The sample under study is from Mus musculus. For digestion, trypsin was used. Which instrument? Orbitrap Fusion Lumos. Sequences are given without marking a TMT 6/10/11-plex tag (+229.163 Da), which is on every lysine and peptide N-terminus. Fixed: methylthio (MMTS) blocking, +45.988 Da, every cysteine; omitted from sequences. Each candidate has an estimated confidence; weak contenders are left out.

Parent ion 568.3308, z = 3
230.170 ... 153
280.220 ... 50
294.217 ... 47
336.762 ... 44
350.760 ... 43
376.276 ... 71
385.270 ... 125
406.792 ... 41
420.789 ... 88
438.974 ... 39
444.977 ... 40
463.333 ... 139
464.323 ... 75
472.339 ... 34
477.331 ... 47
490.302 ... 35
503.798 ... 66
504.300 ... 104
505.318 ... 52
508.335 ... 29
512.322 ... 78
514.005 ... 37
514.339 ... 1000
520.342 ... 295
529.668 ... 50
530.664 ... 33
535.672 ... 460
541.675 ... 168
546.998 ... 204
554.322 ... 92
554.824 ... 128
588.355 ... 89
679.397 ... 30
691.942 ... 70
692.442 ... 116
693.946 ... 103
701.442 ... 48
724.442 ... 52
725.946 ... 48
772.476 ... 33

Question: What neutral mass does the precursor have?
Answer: First m/z − 1.00728, then × 3: 1701.971 Da.

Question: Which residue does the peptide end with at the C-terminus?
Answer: K = lysine.

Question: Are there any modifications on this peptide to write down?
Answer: Reportable modification: yes; phosphorylation on S3 and oxidation on M6.

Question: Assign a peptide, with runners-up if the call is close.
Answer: KLS[Phospho]AIM[Oxidation]EK
ID confidence: high, 99%
Competing matches: nothing close

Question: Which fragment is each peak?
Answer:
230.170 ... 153 intact tag
280.220 ... 50 none
294.217 ... 47 b1++
336.762 ... 44 none
350.760 ... 43 b2++
376.276 ... 71 y1+
385.270 ... 125 b3-H3PO4++
406.792 ... 41 none
420.789 ... 88 b4-H3PO4++
438.974 ... 39 none
444.977 ... 40 none
463.333 ... 139 none
464.323 ... 75 none
472.339 ... 34 none
477.331 ... 47 b5-H3PO4++
490.302 ... 35 none
503.798 ... 66 none
504.300 ... 104 none
505.318 ... 52 y2+
508.335 ... 29 none
512.322 ... 78 none
514.005 ... 37 none
514.339 ... 1000 none
520.342 ... 295 none
529.668 ... 50 none
530.664 ... 33 none
535.672 ... 460 precursor-H3PO4+++
541.675 ... 168 none
546.998 ... 204 precursor-CH4SO+++
554.322 ... 92 none
554.824 ... 128 none
588.355 ... 89 y3-CH4SO+
679.397 ... 30 none
691.942 ... 70 none
692.442 ... 116 none
693.946 ... 103 none
701.442 ... 48 y4-CH4SO+
724.442 ... 52 none
725.946 ... 48 none
772.476 ... 33 y5-CH4SO+

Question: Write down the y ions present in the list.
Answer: y1 and y2.

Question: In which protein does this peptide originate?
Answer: Adenylate kinase isoenzyme 1 (Ak1, Q9R0Y5), residues 56 to 63.

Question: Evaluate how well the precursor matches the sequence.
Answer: Since the calculated m/z is 568.3309, the error works out to -0.2 ppm.